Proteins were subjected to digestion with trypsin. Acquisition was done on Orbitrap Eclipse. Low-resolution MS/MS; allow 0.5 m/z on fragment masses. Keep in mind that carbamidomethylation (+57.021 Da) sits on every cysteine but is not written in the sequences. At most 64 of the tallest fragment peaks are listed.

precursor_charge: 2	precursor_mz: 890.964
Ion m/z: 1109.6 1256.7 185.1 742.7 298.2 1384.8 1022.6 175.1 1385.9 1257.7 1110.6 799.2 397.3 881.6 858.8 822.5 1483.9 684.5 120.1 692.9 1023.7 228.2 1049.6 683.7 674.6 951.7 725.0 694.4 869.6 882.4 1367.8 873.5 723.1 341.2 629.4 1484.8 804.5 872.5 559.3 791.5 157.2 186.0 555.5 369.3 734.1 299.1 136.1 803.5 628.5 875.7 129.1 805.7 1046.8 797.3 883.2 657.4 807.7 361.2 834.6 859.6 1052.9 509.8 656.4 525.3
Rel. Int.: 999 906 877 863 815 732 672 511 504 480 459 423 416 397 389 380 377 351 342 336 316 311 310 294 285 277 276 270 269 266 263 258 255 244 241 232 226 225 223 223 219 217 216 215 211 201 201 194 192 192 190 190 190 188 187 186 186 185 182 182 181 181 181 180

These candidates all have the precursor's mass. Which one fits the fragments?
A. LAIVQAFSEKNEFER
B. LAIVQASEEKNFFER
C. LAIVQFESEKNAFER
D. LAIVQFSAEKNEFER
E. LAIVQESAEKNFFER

D.

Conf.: 99%
Interpreted peaks: 120.1 imm F, 157.2 a2+ or y1-H2O+, 175.1 y1+, 185.1 b2+, 298.2 b3+, 369.3 a4+, 397.3 b4+, 525.3 b5+, 555.5 y9++, 692.9 y11++, 694.4 y5+, 742.7 y12++, 799.2 y13++, 822.5 y6+, 834.6 y14++, 881.6 precursor-H2O++, 951.7 y7+, 1022.6 y8+, 1023.7 y8+ isotope, 1109.6 y9+, 1110.6 y9+ isotope, 1256.7 y10+, 1257.7 y10+ isotope, 1384.8 y11+, 1385.9 y11+ isotope, 1483.9 y12+, 1484.8 y12+ isotope